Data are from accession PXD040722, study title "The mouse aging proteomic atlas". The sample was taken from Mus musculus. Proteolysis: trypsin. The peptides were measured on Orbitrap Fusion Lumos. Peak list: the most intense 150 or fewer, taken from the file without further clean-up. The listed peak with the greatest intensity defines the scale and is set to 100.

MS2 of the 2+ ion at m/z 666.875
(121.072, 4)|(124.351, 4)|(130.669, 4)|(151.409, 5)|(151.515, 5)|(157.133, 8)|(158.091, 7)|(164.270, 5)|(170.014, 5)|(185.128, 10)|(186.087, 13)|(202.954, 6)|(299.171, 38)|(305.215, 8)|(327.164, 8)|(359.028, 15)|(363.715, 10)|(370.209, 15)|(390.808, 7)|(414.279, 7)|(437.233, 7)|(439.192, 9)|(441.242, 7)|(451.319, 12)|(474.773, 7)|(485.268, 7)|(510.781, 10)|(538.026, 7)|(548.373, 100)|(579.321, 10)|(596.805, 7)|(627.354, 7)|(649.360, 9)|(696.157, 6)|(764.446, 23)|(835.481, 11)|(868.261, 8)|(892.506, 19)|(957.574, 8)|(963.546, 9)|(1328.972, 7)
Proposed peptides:
* AINAAGASEPK[TMTpro] | firm, 99%
PTMs: a TMTpro tag on K11
Elemental formula: C51[13C]7H98N14[15N]2O19
Bond coverage: 8 of 10
Neutral mass: 1331.735 Da
Marked peaks: 451.319 [y1], 548.373 [y2], 764.446 [y4], 835.481 [y5], 892.506 [y6], 963.546 [y7], 185.128 [b2], 299.171 [b3], 370.209 [b4], 441.242 [b5], 157.133 [a2], 158.091 [internal-NA-CO], 186.087 [internal-NA], 305.215 [whole tag]